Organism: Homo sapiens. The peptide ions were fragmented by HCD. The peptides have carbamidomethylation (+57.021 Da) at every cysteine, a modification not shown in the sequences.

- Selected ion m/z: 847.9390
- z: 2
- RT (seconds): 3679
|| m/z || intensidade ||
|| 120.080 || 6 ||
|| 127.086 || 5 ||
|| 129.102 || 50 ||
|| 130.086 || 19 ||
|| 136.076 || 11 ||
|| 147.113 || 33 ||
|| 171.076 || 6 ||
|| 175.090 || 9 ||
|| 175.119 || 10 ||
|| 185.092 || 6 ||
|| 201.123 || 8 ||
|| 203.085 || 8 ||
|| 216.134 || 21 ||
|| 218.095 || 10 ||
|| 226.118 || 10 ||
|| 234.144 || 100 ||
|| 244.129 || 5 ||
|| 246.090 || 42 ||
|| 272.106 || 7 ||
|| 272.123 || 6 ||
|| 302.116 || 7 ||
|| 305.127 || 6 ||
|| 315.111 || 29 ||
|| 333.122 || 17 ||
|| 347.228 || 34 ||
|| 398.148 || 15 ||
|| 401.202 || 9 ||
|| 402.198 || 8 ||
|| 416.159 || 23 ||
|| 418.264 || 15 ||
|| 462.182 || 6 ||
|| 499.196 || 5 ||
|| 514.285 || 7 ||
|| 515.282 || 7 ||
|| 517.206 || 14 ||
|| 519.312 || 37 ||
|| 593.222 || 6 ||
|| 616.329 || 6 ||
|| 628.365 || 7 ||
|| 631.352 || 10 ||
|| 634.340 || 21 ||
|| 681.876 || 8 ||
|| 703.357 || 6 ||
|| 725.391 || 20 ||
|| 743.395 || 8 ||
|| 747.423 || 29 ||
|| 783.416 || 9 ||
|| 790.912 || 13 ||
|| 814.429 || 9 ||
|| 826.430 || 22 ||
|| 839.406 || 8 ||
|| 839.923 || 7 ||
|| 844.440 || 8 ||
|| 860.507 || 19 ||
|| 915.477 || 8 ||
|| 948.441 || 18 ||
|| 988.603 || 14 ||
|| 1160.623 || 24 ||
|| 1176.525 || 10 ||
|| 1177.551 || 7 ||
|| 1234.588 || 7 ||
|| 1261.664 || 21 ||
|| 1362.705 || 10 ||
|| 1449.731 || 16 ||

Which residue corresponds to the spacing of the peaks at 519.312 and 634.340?
The difference is 115.028, which corresponds to aspartate (D), residue mass 115.027.

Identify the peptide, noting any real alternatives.
[Carbamyl]-AMSTTGDKILDTALSK (confidence 99%)

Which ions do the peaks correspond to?
129.10 y1-18, 130.09 y1-17, 147.11 y1, 201.12 internal-LS, 216.13 y2-18, 218.10 a2, 234.14 y2, 244.13 internal-DK, 246.09 b2, 305.13 a3, 315.11 b3-18, 333.12 b3, 347.23 y3, 401.20 internal-LDTA, 402.20 internal-TGDK, 416.16 b4-18, 418.26 y4, 517.21 b5-18, 519.31 y5, 616.33 y6-18, 631.35 y12^2+, 634.34 y6, 681.88 y13^2+, 725.39 y14^2+, 747.42 y7, 790.91 y15^2+, 860.51 y8, 948.44 b9, 988.60 y9

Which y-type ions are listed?
y1, y2, y3, y4, y5, y6, y7, y8, y9, y12, y13, y14 and y15.